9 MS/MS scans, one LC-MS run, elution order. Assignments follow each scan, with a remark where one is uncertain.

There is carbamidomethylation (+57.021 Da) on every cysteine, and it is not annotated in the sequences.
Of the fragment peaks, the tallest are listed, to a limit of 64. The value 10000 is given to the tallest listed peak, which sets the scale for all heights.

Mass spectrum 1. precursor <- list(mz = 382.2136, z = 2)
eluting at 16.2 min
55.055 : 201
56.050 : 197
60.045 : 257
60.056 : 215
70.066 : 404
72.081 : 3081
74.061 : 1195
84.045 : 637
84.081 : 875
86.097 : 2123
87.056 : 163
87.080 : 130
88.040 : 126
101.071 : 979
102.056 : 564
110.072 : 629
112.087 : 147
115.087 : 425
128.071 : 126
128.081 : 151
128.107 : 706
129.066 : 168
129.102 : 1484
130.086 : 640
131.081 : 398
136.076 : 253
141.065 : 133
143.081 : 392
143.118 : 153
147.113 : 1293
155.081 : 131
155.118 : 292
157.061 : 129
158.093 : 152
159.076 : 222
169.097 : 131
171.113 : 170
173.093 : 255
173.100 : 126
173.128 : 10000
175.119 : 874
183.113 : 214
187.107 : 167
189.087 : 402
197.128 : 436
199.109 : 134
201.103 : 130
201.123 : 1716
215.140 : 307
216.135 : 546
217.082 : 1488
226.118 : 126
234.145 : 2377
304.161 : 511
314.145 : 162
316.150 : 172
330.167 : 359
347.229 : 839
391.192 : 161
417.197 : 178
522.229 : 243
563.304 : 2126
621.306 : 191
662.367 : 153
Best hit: TVSEISK
Certainty: 0.80
Other candidates: -
Observed mass: 762.413 Da
Fragment assignments:
| m/z | ion |
|---|---|
| 60.045 | imm S |
| 72.081 | imm V |
| 74.061 | a1+ |
| 84.045 | imm E-H2O |
| 84.081 | imm K-NH3 |
| 86.097 | imm L/I |
| 102.056 | imm E |
| 129.102 | y1-H2O+ |
| 130.086 | y1-NH3+ |
| 147.113 | y1+ |
| 169.097 | internal VS-H2O |
| 173.128 | a2+ |
| 183.113 | b2-H2O+ |
| 187.107 | internal VS |
| 189.087 | internal SE-CO |
| 201.123 | b2+ |
| 216.135 | y2-H2O+ |
| 217.082 | internal SE |
| 234.145 | y2+ |
| 316.150 | internal VSE |
| 330.167 | internal SEI |
| 347.229 | y3+ |
| 417.197 | b4+ |
| 563.304 | y5+ |
| 662.367 | y6+ |

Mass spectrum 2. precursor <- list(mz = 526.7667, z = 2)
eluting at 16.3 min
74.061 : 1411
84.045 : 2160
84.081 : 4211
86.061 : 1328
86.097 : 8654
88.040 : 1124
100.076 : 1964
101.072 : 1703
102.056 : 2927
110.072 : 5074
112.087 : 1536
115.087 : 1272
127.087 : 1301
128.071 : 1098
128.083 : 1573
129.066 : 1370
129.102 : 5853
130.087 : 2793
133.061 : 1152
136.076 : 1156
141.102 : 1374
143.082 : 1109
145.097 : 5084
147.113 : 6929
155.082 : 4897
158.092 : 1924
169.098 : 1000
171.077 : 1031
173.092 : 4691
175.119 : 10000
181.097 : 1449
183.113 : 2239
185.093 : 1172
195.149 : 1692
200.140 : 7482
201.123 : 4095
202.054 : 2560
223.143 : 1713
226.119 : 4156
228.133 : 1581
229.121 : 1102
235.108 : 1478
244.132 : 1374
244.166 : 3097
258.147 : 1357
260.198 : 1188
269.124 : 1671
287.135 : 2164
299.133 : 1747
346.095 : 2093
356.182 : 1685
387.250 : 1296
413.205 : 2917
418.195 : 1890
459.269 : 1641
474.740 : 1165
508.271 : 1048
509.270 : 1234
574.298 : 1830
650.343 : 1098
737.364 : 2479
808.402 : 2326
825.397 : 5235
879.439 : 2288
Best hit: NIGGHDVANR
Certainty: 0.80
Other candidates: -
Observed mass: 1051.519 Da
Fragment assignments:
| m/z | ion |
|---|---|
| 86.097 | imm L/I |
| 88.040 | imm D |
| 110.072 | imm H |
| 112.087 | imm R-NH3 |
| 158.092 | y1-NH3+ |
| 175.119 | y1+ |
| 200.140 | a2+ |
| 228.133 | b2+ |
| 356.182 | y6++ |
| 413.205 | y8++ |
| 459.269 | y4+ |
| 574.298 | y5+ |
| 825.397 | y8+ |

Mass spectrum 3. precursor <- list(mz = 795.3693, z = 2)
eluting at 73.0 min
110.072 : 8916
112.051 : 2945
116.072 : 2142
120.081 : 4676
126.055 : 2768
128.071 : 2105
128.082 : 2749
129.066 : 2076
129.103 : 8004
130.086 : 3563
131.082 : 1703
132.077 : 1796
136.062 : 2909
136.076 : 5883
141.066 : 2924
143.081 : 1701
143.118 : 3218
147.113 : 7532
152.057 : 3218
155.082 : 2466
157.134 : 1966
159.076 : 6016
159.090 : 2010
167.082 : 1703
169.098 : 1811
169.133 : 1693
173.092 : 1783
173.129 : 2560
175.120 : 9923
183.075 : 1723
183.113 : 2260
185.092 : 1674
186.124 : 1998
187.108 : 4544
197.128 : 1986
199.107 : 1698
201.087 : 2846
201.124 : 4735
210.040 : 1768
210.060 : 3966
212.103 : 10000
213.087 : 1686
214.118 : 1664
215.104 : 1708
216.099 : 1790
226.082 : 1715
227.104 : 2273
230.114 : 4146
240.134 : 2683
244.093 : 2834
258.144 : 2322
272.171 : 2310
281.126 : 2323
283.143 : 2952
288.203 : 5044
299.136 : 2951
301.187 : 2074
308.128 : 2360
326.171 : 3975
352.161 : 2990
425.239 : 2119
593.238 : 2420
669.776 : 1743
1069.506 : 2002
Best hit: unknown
Observed mass: 1588.724 Da

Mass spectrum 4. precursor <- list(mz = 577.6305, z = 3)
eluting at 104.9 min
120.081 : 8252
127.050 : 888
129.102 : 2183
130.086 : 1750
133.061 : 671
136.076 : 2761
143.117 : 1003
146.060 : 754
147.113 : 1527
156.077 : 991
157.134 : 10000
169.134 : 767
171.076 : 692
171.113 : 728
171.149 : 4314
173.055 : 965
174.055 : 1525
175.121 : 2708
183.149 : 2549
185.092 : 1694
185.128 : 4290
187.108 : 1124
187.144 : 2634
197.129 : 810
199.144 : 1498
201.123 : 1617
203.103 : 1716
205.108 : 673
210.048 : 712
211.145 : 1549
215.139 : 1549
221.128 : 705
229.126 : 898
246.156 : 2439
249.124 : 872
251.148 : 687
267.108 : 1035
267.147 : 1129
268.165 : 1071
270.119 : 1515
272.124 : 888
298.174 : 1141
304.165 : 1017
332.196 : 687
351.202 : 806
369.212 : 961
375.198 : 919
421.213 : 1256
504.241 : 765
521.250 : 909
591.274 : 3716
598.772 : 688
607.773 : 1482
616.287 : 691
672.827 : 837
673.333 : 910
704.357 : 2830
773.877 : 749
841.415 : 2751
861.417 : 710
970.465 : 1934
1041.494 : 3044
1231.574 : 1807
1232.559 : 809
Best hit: unknown
Observed mass: 1729.870 Da

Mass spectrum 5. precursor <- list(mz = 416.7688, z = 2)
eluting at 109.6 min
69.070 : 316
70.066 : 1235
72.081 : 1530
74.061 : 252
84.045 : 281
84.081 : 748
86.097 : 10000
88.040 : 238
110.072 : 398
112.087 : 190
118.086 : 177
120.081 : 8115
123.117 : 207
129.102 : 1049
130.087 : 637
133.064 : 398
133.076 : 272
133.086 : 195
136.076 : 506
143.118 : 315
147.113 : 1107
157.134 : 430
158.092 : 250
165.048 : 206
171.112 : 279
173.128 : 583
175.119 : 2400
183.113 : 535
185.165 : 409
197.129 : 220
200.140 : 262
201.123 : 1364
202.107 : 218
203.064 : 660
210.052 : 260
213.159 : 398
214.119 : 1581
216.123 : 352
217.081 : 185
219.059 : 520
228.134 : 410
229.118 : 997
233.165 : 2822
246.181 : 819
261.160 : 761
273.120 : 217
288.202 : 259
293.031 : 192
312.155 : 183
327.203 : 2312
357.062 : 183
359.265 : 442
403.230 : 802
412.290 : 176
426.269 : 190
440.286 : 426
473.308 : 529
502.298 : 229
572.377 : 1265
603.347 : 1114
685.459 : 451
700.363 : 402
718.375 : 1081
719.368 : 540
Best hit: FLVNLVK
Certainty: 0.95
Other candidates: -
Observed mass: 831.523 Da
Fragment assignments:
| m/z | ion |
|---|---|
| 72.081 | imm V |
| 84.081 | imm K-NH3 |
| 86.097 | imm L/I |
| 120.081 | imm F |
| 129.102 | y1-H2O+ |
| 130.087 | y1-NH3+ |
| 147.113 | y1+ |
| 185.165 | internal LV-CO |
| 200.140 | internal NL-CO |
| 213.159 | internal LV |
| 214.119 | internal VN |
| 228.134 | internal NL |
| 233.165 | a2+ |
| 246.181 | y2+ |
| 261.160 | b2+ |
| 327.203 | internal LVN |
| 359.265 | y3+ |
| 426.269 | internal VNLV |
| 440.286 | internal LVNL |
| 473.308 | y4+ |
| 572.377 | y5+ |
| 685.459 | y6+ |

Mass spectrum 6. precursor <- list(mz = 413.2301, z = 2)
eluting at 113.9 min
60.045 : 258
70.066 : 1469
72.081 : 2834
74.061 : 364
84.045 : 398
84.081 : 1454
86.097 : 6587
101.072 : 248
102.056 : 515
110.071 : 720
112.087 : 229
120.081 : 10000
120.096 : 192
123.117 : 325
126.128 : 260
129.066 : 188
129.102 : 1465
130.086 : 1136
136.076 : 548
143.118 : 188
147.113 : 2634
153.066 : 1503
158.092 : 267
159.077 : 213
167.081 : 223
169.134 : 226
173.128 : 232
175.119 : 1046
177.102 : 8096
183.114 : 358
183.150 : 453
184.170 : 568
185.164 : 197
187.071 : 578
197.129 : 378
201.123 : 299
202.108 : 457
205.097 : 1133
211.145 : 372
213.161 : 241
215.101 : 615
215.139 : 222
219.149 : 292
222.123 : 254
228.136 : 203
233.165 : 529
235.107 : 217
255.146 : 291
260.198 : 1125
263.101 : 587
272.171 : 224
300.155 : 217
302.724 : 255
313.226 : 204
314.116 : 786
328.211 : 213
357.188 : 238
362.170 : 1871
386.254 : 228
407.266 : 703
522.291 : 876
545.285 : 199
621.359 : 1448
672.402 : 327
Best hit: GFVDFIK
Certainty: 0.80
Other candidates: -
Observed mass: 824.446 Da
Fragment assignments:
| m/z | ion |
|---|---|
| 72.081 | imm V |
| 84.081 | imm K-NH3 |
| 86.097 | imm L/I |
| 120.081 | imm F |
| 129.102 | y1-H2O+ |
| 130.086 | y1-NH3+ |
| 147.113 | y1+ |
| 177.102 | a2+ |
| 205.097 | b2+ |
| 215.101 | internal VD |
| 235.107 | internal DF-CO |
| 260.198 | y2+ |
| 263.101 | internal DF |
| 362.170 | internal FVD |
| 407.266 | y3+ |
| 522.291 | y4+ |
| 621.359 | y5+ |

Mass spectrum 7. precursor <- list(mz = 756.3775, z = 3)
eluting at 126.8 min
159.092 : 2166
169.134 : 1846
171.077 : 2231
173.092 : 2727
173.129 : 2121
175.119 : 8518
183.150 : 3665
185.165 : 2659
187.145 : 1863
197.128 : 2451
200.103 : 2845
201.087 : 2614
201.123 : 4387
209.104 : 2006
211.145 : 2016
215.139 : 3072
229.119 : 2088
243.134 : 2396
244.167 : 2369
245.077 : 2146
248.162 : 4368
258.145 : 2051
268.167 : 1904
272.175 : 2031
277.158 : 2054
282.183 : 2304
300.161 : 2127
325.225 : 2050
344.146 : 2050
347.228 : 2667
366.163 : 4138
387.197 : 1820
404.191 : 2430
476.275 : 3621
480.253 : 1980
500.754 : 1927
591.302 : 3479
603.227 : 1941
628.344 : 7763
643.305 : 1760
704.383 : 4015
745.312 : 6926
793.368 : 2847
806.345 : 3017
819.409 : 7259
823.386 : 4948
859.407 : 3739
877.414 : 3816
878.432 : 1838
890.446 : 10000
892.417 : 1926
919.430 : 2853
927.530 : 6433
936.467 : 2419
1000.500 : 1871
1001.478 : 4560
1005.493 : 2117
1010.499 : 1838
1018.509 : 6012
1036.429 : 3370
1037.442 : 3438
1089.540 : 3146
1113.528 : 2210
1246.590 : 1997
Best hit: none found
Observed mass: 2266.111 Da

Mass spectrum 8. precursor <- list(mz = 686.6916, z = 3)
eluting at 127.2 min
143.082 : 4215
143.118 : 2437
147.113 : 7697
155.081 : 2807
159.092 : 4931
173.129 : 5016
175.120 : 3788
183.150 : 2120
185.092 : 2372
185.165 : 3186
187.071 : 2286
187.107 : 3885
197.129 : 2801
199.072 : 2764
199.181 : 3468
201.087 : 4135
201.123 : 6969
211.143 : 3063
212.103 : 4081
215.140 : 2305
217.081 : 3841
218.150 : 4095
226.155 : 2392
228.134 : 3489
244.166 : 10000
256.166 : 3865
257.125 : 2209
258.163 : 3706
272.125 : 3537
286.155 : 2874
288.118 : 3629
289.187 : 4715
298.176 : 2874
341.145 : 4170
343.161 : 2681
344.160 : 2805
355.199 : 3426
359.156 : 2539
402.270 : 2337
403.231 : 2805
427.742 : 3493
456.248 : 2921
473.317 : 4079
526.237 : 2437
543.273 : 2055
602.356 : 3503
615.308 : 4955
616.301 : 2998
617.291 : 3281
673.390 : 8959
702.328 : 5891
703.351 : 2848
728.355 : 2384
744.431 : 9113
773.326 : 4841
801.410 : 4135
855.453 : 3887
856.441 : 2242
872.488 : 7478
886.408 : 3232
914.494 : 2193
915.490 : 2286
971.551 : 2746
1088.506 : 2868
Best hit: none found
Observed mass: 2057.053 Da

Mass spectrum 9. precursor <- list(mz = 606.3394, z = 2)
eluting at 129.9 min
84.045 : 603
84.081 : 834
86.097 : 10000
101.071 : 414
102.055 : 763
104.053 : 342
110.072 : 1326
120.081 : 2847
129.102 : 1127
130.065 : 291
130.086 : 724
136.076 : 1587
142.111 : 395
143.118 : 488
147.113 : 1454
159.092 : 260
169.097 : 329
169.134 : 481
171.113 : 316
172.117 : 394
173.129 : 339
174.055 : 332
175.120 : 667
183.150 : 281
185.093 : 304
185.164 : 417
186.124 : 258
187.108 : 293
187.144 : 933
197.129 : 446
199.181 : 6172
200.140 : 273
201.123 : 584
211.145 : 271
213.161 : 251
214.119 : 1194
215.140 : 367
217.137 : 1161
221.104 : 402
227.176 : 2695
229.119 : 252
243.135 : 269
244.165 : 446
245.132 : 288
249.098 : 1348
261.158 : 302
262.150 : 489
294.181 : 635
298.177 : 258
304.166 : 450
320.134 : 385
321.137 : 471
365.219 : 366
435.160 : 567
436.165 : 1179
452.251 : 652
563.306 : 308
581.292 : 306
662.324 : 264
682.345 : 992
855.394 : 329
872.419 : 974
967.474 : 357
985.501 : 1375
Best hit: unknown
Observed mass: 1210.664 Da

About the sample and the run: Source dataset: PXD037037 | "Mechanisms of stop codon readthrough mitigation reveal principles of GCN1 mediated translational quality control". The study's record names Caenorhabditis elegans and Homo sapiens. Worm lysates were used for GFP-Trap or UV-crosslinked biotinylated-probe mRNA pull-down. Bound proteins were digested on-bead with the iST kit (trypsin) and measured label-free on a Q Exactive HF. Cleaved with trypsin. Instrument: Q Exactive HF; fragmentation: HCD.